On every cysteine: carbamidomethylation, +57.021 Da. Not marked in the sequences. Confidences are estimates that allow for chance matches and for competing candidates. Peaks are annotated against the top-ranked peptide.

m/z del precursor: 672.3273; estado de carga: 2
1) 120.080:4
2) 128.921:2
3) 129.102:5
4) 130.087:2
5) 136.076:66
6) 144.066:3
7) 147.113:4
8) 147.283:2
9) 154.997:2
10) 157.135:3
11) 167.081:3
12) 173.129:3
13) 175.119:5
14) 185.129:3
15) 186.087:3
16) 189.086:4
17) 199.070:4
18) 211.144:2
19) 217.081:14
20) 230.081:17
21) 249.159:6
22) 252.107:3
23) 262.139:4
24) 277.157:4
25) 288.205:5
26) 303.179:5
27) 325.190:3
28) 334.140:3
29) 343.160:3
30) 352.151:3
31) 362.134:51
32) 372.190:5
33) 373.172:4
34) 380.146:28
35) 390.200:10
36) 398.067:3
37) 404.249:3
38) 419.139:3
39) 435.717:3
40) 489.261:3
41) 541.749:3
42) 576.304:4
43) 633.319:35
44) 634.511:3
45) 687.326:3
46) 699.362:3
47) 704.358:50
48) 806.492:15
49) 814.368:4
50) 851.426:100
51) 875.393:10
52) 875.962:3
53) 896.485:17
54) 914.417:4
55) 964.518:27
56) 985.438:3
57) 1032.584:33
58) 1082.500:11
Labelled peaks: y1+ +K (147.11) | y2+ +D (262.14) | y3+ +Q (390.20) | y4+ +V (489.26) | y5+ +S (576.30) | y6+ +G (633.32) | y7+ +A (704.36) | y8+ +F (851.43) | y9+ +L (964.52) | b2+ +DT (217.08) | b3+ +Y (380.15) | b10+ (1082.50) | y1-H2O+ (129.10) | y1-NH3+ (130.09) | y3-H2O+ (372.19) | y3-NH3+ (373.17) | y7-NH3+ (687.33) | b2-H2O+ (199.07) | b3-H2O+ (362.13) | a2+ (189.09) | a3+ (352.15) | int(YL-CO) (249.16) | int(YL) (277.16) | int(VQD) (343.16) | imm(F) (120.08) | imm(Y) (136.08)
Candidates:
1) DTYLFAGSVQDK [moderate]
2) DTYIFAGSVQDK [very low]
The sequence fits with Ile and with Leu.
Measured neutral mass: 1342.640 Da

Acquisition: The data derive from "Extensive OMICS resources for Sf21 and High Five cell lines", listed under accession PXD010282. The study's record names Spodoptera frugiperda and Trichoplusia ni. Experimental condition: strain: High Five; material: cells; extract: tryptic peptides, high pH reversed-phase prefractionated; method: MaxQuant Andromeda peak list, HCD FTMS. The protease here was trypsin. Charge deconvolution was applied to those fragments whose charge was readable.